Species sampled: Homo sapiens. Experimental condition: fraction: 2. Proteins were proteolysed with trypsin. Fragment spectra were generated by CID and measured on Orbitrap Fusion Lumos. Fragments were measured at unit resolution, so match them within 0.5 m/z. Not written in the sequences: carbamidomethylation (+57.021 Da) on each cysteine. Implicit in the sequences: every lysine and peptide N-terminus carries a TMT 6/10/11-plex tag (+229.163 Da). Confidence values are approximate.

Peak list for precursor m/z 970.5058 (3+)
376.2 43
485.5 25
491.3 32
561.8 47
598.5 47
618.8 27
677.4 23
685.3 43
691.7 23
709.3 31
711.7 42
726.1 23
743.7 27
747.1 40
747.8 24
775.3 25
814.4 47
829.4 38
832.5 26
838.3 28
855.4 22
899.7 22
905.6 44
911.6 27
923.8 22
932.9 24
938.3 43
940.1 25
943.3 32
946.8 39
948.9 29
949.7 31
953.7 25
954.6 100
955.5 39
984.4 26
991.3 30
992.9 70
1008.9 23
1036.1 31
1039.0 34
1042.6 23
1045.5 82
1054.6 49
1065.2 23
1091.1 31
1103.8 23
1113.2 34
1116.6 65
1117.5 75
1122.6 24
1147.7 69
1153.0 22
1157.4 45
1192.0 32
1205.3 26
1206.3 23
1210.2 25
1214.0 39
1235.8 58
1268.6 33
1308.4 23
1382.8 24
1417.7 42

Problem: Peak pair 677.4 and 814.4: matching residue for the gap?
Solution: A difference of 137.0 is observed; it matches histidine (H), residue mass 137.1.

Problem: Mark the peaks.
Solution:
376.2	y1
491.3	y2
677.4	y4
814.4	y5
1045.5	y7
1116.6	y8
1417.7	y11
838.3	y13++
1036.1	y17++
1113.2	y19++
485.5	b3
598.5	b4
954.6	b8
1122.6	b10
1235.8	b11
711.7	b12++
747.1	b13++
775.3	b14++
932.9	b17++
1117.5	b20++
1153.0	b21++
1210.2	b22++
955.5	b8 iso1

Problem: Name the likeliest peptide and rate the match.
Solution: AALLSPGDPAIWAGLMAACHADDK
Confidence: 0.99
Other possibilities: none close

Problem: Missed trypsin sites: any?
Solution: None.

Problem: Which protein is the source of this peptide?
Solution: Superkiller complex protein 3 (SKIC3, Q6PGP7), residues 1262 to 1285.